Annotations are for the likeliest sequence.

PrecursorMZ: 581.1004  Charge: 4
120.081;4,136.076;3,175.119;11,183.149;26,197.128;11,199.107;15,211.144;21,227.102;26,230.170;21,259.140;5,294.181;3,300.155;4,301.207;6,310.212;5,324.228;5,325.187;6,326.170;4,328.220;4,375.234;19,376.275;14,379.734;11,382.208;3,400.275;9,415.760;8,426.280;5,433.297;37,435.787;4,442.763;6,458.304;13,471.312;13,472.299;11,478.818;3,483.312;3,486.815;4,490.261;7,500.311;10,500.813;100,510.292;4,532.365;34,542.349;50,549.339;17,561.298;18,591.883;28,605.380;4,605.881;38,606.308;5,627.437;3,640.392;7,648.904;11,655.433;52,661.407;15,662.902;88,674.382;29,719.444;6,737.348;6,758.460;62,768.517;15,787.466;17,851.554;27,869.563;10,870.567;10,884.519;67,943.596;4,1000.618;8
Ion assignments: {"y1": 175.119, "int(PL-CO)": 183.149, "int(PL)": 211.144, "cleaved tag": 230.170, "y2-NH3": 259.140, "int(LAD)": 300.155, "int(IPL)": 324.228, "int(PLN)": 325.187, "y3": 375.234, "int(GPLN)": 382.208, "b4++": 415.760, "y8++": 442.763, "b5++": 472.299, "y4": 490.261, "b6++": 500.813, "int(PLLAD)": 510.292, "b7++": 549.339, "y5": 561.298, "b8++": 605.881, "b9++": 662.902, "y6": 674.382, "b10++": 719.444, "y7": 787.466, "y8": 884.519, "b5": 943.596, "b6": 1000.618}
Leading candidate: [TMT6plex]-K[TMT6plex]EGGLGPLNIPLLADVTR, probability 0.99
Precursor error: -6.8 ppm | Share of listed intensity explained: 50% | Bonds covered: 13 of 17 | Neutral mass: 2320.372 Da | Residues the ladder does not order: K1-G4, V16-T17
Probable second peptide in the scan: [TMT6plex]-AVAALLTIPEVGK[TMT6plex], 3+, precursor 580.70. Ions: y1 376.275, b2 400.275, y2 433.297, b3 471.312, y3 532.365, b4 542.349, b5 655.433, y4 661.407, y5 758.460, b6 768.517, b7 869.563

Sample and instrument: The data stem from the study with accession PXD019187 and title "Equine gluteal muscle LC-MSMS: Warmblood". Sample origin: Equus caballus. The sample: strain: Warmblood; material: gluteus medius muscle; mixed groups: myofibrillar myopathy and control horses in one TMT10 set; extract: RIPA buffer protein extract, tryptic peptides. The proteins had been digested by trypsin. Analysis was carried out on Q Exactive HF.